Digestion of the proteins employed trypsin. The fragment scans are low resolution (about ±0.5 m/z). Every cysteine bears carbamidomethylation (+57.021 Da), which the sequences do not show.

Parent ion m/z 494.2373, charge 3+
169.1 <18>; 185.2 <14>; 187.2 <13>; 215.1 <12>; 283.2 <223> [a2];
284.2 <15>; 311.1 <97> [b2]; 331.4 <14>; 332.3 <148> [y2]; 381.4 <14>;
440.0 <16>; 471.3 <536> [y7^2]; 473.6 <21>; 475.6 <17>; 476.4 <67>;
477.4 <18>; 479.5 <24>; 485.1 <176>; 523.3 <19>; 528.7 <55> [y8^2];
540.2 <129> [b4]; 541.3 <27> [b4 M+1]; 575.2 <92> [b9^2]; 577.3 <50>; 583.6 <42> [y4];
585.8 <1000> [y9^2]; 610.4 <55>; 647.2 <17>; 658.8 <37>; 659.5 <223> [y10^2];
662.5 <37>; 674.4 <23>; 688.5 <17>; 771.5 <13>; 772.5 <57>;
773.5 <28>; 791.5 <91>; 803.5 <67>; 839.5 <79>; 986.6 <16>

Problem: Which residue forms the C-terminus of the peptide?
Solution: Arginine (R).

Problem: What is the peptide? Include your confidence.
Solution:
1. YFNDPNFK[+8.0142]DFR[+10.0083] (near certain)

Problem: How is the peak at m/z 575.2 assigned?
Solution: m/z 575.2 is identified as b9^2, representing the first 9 residues (YFNDPNFKD), charge 2+.

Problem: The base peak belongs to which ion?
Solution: m/z 585.8 is y9^2: the last 9 residues (NDPNFKDFR), charge 2+.

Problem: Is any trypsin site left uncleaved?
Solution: Count: 0.

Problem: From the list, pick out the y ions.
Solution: y2, y4, y7, y8, y9 and y10.